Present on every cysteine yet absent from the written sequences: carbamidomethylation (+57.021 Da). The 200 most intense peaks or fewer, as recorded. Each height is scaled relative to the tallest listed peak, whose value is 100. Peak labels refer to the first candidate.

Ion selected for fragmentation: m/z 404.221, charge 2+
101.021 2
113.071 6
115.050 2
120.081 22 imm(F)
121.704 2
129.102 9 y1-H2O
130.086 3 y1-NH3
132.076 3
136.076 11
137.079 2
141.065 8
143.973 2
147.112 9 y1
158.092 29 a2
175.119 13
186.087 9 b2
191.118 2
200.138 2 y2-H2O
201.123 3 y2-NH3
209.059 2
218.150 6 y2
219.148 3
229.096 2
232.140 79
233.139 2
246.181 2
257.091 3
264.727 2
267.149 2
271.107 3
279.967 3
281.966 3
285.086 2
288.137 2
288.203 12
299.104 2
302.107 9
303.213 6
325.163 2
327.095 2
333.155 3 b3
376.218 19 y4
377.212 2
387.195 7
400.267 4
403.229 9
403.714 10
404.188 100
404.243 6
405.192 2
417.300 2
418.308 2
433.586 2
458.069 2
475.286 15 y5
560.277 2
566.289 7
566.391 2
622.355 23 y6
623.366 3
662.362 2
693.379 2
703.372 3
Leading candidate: NAFVSAAK [firm]
Modified residues: none | Molecular formula: C36H58N10O11 | Monoisotopic mass: 806.4287 Da | Matched intensity: 30% | Bonds covered: 5 of 7 | Source protein: Aspartate aminotransferase (BSQ49_01850, A0A3S6QM90) | Residues: 306-313 | Precursor neutral mass: 806.427 Da | Residues the ladder does not order: N1-A2, S5-A6

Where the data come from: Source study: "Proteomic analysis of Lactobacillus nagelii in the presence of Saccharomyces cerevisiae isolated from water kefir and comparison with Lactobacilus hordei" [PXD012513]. Sample conditions: organism: Liquorilactobacillus hordei; strain: TMW 1.1822; material: whole culture cells; treatment: none (single culture); time: 10 hour; medium: water kefir medium. Protein digestion was performed with trypsin. Tandem mass spectra were obtained on Q Exactive HF by means of HCD fragmentation.